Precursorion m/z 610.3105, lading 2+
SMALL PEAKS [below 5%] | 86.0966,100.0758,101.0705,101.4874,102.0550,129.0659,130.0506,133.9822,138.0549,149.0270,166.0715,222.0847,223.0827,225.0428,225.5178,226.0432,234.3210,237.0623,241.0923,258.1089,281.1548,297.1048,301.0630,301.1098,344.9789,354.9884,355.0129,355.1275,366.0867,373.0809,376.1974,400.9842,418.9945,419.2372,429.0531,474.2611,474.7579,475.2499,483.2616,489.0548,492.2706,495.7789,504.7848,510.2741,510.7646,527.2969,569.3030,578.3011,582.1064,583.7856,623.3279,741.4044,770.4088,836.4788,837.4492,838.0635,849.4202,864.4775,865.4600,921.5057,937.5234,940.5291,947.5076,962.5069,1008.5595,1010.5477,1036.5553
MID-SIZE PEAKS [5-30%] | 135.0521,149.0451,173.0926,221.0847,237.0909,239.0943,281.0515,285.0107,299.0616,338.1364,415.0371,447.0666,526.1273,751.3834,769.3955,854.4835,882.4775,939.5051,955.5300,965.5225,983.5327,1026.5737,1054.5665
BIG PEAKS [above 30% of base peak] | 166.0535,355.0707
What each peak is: 166.05 y1 +M[Oxidation], 237.09 y2 +A, 338.14 y3 +T, 849.42 y7, 962.51 y8 +I, 258.11 b2 +EQ, 527.30 b4 +IR, 769.40 b6 +NQ, 882.48 b7 +L, 983.53 b8 +T, 492.27 b8++, 1054.57 b9 +A, 173.09 y2-CH4SO, 510.27 b4-NH3, 623.33 b5-H2O, 751.38 b6-H2O, 376.20 b6-H2O++, 864.48 b7-H2O, 865.46 b7-NH3, 965.52 b8-H2O, 483.26 b8-H2O++, 1036.56 b9-H2O, 102.06 a1, 741.40 a6, 854.48 a7, 955.53 a8, 1026.57 a9, 86.10 Imm-L/I, 101.07 Imm-Q
Best match: EQIRNQLTAM[Oxidation]
Confidence: 99%
Alternative assignments: nothing close
Calculated mass: 1218.6027 Da; Mass error: +3.1 ppm; Backbone bonds with an ion: 7 of 9; Observed mass: 1218.606 Da; Order not fixed by the main ion series: E1-Q2, N5-Q6

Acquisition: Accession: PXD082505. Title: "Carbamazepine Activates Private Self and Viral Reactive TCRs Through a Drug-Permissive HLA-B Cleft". Taxon: Homo sapiens. Sample details: strain: 721.221 B-lymphoblastoid cell line (monoallelic HLA); material: cells; genotype: HLA-B*15:02; treatment: no drug; extract: HLA class I-bound peptides (W6/32 immunoprecipitation, acid elution). No protease step here; the peptides were measured undigested. Instrument and fragmentation method: Orbitrap Fusion, HCD.